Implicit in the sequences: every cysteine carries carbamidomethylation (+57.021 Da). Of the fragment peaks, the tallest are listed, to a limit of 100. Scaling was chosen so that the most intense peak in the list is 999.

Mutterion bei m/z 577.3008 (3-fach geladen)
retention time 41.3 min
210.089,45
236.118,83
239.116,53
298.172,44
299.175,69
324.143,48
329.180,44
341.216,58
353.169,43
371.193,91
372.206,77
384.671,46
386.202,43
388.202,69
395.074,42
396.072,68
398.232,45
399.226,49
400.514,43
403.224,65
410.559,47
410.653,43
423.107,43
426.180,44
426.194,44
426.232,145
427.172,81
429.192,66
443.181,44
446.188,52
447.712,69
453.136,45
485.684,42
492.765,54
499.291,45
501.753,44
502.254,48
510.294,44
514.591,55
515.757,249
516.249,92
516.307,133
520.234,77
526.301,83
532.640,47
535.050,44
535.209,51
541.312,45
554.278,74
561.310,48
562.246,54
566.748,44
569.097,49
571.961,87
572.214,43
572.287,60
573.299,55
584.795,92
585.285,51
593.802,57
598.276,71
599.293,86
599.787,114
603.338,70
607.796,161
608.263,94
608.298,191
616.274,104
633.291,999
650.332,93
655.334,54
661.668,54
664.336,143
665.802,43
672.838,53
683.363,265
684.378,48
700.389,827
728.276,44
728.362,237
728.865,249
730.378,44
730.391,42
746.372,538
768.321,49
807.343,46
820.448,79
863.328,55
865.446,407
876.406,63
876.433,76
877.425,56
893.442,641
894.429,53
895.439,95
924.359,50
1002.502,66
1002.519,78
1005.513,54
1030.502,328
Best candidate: RVDFDIFHPSLQQK
Estimated probability: 99%
Modifications: none; Calculated monoisotopic mass: 1728.8948 Da; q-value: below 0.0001; Neutral mass: 1728.881 Da; Stretches of unproven order: R1-D3, F4-D5, Q13-K14
Fragment annotation:
- PSL internal, 298.172
- SLQ internal, 329.180
- b3, 371.193
- y3-NH3, 386.202
- y3, 403.224
- PSLQ internal, 426.232
- y8^2+, 492.765
- b8^2+, 515.757
- y4, 516.307
- y5, 603.338
- b10^2+, 607.796
- b10^2+ M+1, 608.298
- b5-NH3, 616.274
- b5, 633.291
- b11-H2O^2+, 655.334
- b11^2+, 664.336
- y6-NH3, 683.363
- y6, 700.389
- b12^2+, 728.362
- y12-H2O^2+, 728.865
- b6, 746.372
- p^2+, 865.446
- b7-NH3, 876.406
- b7, 893.442
- a8, 1002.502
- b8, 1030.502

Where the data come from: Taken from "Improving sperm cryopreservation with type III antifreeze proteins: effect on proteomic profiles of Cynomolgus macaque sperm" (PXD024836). The protease used was trypsin. Note that the instrument was timsTOF Pro.